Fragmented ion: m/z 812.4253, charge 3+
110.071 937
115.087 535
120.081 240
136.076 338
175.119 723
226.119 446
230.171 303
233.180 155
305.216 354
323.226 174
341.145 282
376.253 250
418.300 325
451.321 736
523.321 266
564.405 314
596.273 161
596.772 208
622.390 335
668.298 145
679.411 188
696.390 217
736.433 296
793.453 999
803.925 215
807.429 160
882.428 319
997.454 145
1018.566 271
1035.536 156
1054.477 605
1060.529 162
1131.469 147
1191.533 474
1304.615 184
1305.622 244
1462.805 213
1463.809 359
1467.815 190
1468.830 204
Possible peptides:
#1 [+304.2071]-AFVGGGPQLLHGDTIYSGADR | confident
Modified residues: a TMTpro tag on the N-terminus | Calculated mass: 2434.2566 Da | Matched intensity: 63% | Bond coverage: 14 of 20 | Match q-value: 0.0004 | Source protein: B9 domain-containing protein 2 (B9D2, Q9BPU9) | Position in protein: 126-146 | Species: Homo sapiens | Neutral mass: 2434.254 Da | Order not fixed by the main ion series: P7-Q8, T14-I15, Y16-D20
Peaks accounted for: 793.453 b6 | 110.071 Imm-H | 175.119 y1 | 1054.477 y10 | 1191.533 y11 | 226.119 PQ internal | 305.216 cleaved tag | 136.076 Imm-Y | 622.390 b3 | 882.428 y8 | 736.433 b5 | 1018.566 b8 | 523.321 b2 | 376.253 b1 | 1305.622 y12 M+1 | 120.081 Imm-F | 596.772 y11^2+ M+1 | 679.411 b4 | 1304.615 y12 | 596.273 y11^2+ | 997.454 y9 | 668.298 y6

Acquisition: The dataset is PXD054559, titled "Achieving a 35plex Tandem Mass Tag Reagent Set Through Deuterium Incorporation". Sample: Homo sapiens. The digestion used trypsin. Acquired with HCD fragmentation.